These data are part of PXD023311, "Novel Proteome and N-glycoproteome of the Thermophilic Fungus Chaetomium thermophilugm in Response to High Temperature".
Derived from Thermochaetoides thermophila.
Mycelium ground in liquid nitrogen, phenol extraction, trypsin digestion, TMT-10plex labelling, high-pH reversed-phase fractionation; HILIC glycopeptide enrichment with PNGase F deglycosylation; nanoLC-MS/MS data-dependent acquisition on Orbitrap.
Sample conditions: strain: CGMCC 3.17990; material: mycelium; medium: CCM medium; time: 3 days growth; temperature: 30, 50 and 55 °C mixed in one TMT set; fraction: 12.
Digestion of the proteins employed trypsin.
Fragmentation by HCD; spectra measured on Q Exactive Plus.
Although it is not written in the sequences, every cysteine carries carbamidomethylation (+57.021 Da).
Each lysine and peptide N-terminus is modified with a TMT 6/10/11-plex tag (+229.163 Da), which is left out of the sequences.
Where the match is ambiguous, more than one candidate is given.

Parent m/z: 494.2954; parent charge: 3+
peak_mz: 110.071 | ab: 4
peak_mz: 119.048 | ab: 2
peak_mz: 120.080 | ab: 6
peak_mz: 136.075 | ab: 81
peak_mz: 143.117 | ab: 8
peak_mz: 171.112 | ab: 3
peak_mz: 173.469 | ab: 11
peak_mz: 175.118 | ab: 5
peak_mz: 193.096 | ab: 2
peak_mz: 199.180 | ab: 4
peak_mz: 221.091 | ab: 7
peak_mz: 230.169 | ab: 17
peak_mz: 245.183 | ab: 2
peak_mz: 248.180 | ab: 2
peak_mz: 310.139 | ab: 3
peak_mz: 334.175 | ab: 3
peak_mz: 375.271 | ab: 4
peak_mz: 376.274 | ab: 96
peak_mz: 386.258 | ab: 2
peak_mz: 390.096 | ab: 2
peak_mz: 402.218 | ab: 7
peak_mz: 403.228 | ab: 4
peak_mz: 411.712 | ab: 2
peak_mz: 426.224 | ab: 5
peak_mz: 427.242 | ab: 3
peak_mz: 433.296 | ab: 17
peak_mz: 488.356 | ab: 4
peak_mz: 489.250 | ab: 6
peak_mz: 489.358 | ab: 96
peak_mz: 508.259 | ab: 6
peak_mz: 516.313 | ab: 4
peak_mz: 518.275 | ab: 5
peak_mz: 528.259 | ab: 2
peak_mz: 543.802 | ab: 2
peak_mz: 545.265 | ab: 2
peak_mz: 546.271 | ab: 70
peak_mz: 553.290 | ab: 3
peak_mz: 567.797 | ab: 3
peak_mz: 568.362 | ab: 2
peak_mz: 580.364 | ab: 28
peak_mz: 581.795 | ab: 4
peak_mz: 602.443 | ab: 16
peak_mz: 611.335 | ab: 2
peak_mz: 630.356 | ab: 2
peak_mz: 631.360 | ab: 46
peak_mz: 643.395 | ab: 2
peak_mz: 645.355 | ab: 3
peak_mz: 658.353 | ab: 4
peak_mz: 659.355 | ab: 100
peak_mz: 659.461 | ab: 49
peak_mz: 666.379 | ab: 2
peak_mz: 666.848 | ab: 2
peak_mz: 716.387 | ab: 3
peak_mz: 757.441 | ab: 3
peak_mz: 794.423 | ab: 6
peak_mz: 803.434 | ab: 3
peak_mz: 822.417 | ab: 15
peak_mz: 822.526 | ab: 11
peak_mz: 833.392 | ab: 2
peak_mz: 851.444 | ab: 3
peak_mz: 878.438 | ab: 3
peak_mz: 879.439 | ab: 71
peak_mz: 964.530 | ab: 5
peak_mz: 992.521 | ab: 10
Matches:
#1 GDSGIYGLLK	secure
Monoisotopic mass: 1479.8703 Da
Precursor error: -4.0 ppm
Share of listed intensity explained: 82%
Backbone bonds with an ion: 8 of 9
Protein's organism: Chaetomium thermophilum
Precursor neutral mass: 1479.864 Da
Identified fragments: {"376.274": "y1 +K", "489.358": "y2 +L", "245.183": "y2^2", "602.443": "y3 +L", "659.461": "y4 +G", "822.526": "y5 +Y", "402.218": "b2 +GD", "489.250": "b3 +S", "546.271": "b4 +G", "659.355": "b5 +I", "822.417": "b6 +Y", "879.439": "b7 +G", "992.521": "b8 +L", "528.259": "b4-H2O", "518.275": "a4", "631.360": "a5", "794.423": "a6", "851.444": "a7", "964.530": "a8", "143.117": "int GI-CO", "171.112": "int GI", "193.096": "int YG-CO", "221.091": "int YG", "334.175": "int GIY", "136.075": "imm(Y)", "230.169": "whole tag"}
Likely co-fragmented peptide: HADLHPDFVAELLDR, charge 4, m/z 495.01; its peaks: y1 175.118, y3 403.228, y4 516.313, b3 553.290, y5 645.355, b4 666.379, y6 716.387, b5 803.434